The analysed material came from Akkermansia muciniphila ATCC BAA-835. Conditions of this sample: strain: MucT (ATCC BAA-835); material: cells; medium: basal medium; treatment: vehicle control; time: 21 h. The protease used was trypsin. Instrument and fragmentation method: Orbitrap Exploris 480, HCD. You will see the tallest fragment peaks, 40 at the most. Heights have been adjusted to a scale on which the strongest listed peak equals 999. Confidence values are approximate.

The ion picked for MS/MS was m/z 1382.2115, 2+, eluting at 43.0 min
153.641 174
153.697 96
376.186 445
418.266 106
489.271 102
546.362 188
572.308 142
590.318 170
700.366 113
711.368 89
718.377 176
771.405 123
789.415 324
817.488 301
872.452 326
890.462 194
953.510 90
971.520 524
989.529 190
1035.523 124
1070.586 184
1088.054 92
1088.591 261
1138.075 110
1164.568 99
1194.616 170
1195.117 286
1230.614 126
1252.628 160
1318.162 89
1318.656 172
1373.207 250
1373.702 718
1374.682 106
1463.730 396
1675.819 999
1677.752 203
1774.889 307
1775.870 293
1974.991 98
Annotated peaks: 376.186 [b3] | 418.266 [y4] | 489.271 [b4] | 546.362 [y5] | 572.308 [b5-H2O] | 590.318 [b5] | 700.366 [b6-H2O] | 718.377 [b6] | 771.405 [b7-H2O] | 789.415 [b7] | 817.488 [y7] | 872.452 [b8-H2O] | 890.462 [b8] | 971.520 [b9-H2O] | 989.529 [b9] | 1035.523 [y9] | 1070.586 [b10-H2O] | 1088.591 [b10] | 1138.075 [y20++] | 1164.568 [y10] | 1194.616 [y21++] | 1195.117 [y21++ isotope] | 1373.207 [p-H2O++] | 1373.702 [p-NH3++] | 1463.730 [y12] | 1675.819 [y14] | 1774.889 [y15] | 1974.991 [y17]
Sequence: FLDLTQATVVPDWLECDRDKLTGK (high)
Error: +4.9 ppm | Backbone bonds with an ion: 14 of 23 | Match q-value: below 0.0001 | Protein: Small ribosomal subunit protein uS4 (rpsD, B2UNG3) | Protein positions: 155-178 | Species: Akkermansia muciniphila